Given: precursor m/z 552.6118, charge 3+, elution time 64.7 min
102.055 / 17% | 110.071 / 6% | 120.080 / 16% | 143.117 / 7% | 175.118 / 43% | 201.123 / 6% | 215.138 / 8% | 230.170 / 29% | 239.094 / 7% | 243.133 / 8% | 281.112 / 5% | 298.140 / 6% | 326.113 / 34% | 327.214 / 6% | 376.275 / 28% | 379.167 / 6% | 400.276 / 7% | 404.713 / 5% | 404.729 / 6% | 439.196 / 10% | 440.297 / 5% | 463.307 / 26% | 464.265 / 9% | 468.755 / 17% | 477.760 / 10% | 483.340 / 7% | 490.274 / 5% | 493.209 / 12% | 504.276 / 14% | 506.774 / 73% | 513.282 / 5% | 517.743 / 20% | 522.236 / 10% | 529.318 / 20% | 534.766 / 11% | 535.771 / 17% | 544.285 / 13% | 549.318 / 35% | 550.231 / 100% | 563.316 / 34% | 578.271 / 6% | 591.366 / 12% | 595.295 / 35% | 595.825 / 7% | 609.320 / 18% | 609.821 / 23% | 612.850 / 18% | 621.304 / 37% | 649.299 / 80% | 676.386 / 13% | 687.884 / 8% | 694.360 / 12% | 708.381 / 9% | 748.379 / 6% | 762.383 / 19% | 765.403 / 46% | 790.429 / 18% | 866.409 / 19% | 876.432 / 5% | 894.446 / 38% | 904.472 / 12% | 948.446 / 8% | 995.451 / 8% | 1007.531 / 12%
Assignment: (tmt)-C(mmts)NGVLEGIRIC(triox)R (strong, 90%)
Molecular formula: C63[13C]4H119N20[15N]O21S3
Monoisotopic mass: 1654.8156 Da
Backbone bonds with an ion: 11 of 11
Neutral mass: 1654.814 Da
Order not fixed by the main ion series: none
Matched peaks: 550.231 b3, 649.299 b4, 765.403 y6, 175.118 y1, 894.446 y7, 621.304 a4, 595.295 y4, 326.113 y2, 230.170 cleaved tag, 609.821 b9++ 13C, 762.383 b5, 609.320 b9++, 102.055 immonium E, 493.209 b2, 1007.531 y8, 522.236 a3, 439.196 y3, 708.381 y5, 948.446 b7, 215.138 internal LE-CO, 243.133 internal LE, 327.214 internal GIR, 748.379 y6-NH3, 379.167 b1, 578.271 y4-NH3, 440.297 internal GIRI, 876.432 y7-H2O

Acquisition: Species: Mus musculus. The protease here was trypsin. Spectra from Orbitrap Fusion Lumos.